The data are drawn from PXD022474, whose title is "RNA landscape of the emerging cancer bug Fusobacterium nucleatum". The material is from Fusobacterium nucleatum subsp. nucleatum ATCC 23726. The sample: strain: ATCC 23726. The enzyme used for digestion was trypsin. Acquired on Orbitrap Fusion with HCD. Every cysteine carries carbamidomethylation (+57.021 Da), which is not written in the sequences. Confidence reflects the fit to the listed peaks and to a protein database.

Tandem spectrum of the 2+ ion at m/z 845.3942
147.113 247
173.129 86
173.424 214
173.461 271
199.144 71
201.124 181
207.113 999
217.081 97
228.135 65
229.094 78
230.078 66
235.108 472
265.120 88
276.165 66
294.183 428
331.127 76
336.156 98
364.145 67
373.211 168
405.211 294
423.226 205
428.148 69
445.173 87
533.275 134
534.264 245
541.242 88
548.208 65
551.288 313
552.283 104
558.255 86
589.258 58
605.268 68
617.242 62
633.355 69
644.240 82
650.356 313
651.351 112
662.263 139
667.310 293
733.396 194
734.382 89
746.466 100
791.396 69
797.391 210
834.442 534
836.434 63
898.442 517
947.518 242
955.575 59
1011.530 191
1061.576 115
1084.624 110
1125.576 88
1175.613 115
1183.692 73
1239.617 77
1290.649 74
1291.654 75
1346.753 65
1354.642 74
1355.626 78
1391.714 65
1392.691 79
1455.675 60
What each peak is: 147.113 [y1], 207.113 [a2], 217.081 [internal-TD], 228.135 [internal-NL], 229.094 [internal-NN], 230.078 [internal-DN], 235.108 [b2], 265.120 [internal-YT], 294.183 [y2], 331.127 [internal-TDN], 336.156 [b3], 405.211 [y3-18], 423.226 [y3], 445.173 [internal-TDNN], 533.275 [y4-18], 534.264 [y4-17], 548.208 [b5-17], 551.288 [y4], 650.356 [y5], 733.396 [y6-64], 797.391 [y6], 834.442 [y7-64], 898.442 [y7], 1011.530 [y8], 1061.576 [y9-64], 1125.576 [y9], 1175.613 [y10-64], 1239.617 [y10], 1290.649 [y11-64], 1291.654 [y11-64 13C], 1354.642 [y11], 1455.675 [y12]
Candidate: AYTDNNLTM[Oxidation]VQEFK (firm, 99%)
Mods: oxidation on M9
Precursor error: +1.3 ppm
Intensity explained: 66%
Cleavages seen: 12 of 13
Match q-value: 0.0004
Protein match: MORN repeat protein (HMPREF0397_2085, D5RFV0)
Species: Fusobacterium nucleatum
Measured neutral mass: 1688.774 Da